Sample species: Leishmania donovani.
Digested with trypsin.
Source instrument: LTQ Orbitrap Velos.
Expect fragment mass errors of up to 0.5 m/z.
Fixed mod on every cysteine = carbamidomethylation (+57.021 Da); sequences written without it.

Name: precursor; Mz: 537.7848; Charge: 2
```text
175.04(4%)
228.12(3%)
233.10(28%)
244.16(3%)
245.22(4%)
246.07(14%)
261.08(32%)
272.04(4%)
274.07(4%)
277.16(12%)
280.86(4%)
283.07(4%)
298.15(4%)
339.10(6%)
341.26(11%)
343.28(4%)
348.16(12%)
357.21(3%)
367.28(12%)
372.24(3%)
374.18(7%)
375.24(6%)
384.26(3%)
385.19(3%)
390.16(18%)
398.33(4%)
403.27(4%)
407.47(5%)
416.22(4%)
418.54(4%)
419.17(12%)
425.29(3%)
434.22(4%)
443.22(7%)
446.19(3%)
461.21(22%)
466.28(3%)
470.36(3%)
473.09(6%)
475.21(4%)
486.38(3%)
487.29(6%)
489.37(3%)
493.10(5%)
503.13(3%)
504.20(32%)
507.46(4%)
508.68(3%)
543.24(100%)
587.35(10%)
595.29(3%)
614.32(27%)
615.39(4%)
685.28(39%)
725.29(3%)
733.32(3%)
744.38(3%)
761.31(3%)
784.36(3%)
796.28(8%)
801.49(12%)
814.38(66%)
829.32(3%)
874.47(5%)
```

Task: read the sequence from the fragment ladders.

For the precursor at m/z 537.7848 in charge state 2+, the neutral mass is 1073.555 Da.

With water plus a proton (19.018) as the starting point, the y ladder from the C-terminus reads:
y1 175.04: +156.02 = R
y2 246.07: +71.03 = A
y4 446.19: +200.12 = a mass that would fit A + E, or L/I + S, or T + V
y5 543.24: +97.05 = P
y6 614.32: +71.08 = A
y7 685.28: +70.96 = A
y8 814.38: +129.10 = E
Step from the final y ion to the whole peptide (MH+): 260.18 = a mass that would fit E + M, or F + L/I, or L/I + M(+15.99), or P + Y

The b series goes from the N-terminus, and its starting value is a proton (1.007):
b2 261.08: +260.07 = a mass that would fit E + M, or F + L/I, or L/I + M(+15.99), or P + Y
b3 390.16: +129.08 = E
b4 461.21: +71.05 = A
b? 829.32: +368.11 = a gap (residues unknown)
Beyond the last b ion, up to the whole peptide (MH+, less water): 227.23 = a mass that would fit A + R, or K/Q + V, or L/I + N

Partial sequence: [260.07 Da]EAAP[200.12 Da]AR.

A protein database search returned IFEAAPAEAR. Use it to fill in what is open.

260.07 Da is IF, whose residues add up to 260.152.
200.12 Da is AE, whose residues add up to 200.080.
The whole peptide comes to 1073.551 Da, against 1073.555 measured.

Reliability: very high, 99%
What each peak is: 543.24 is y5, 814.38 is y8, 685.28 is y7, 261.08 is b2, 504.20 is a5, 233.10 is a2, 614.32 is y6, 461.21 is b4, 390.16 is b3, 246.07 is y2, 796.28 is y8-H2O, 443.22 is b4-H2O, 615.39 is y6 isotope, 175.04 is y1, 829.32 is b8, 228.12 is y2-H2O, 357.21 is y3-H2O, 372.24 is b3-H2O, 446.19 is y4